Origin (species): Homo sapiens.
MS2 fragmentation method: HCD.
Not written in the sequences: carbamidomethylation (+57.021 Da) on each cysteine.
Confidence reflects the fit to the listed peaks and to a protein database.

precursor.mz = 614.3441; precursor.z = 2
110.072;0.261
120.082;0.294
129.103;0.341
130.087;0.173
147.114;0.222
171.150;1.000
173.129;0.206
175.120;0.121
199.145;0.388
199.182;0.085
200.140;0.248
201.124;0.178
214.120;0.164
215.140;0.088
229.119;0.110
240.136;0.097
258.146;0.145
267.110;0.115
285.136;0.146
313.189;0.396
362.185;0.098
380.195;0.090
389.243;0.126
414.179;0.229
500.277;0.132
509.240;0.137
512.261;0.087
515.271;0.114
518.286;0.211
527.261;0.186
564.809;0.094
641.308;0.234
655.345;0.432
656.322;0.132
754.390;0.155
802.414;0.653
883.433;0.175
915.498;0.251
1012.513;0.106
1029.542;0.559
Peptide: VVNLFHELEK
Conf.: almost certain
Not ruled out: none in contention
Monoisotopic mass: 1226.6659 Da
Share of listed intensity explained: 80%
Protein match: Tuftelin-interacting protein 11 (TFIP11, Q9UBB9)
Neutral mass: 1226.674 Da
Order taken from the database: L8-E9
Matched peaks: 110.072 [immonium H]; 120.082 [immonium F]; 129.103 [y1-H2O]; 130.087 [y1-NH3]; 147.114 [y1]; 171.150 [a2]; 199.145 [b2]; 214.120 [internal VN]; 258.146 [y2-H2O]; 267.110 [internal HE]; 285.136 [internal FH]; 313.189 [b3]; 362.185 [internal HEL-H2O]; 380.195 [internal HEL]; 389.243 [y3]; 414.179 [internal FHE]; 500.277 [y4-H2O]; 509.240 [internal HELE]; 512.261 [internal NLFH]; 515.271 [y8^2]; 518.286 [y4]; 527.261 [internal LFHE]; 564.809 [y9^2]; 655.345 [y5]; 802.414 [y6]; 915.498 [y7]; 1012.513 [y8-NH3]; 1029.542 [y8]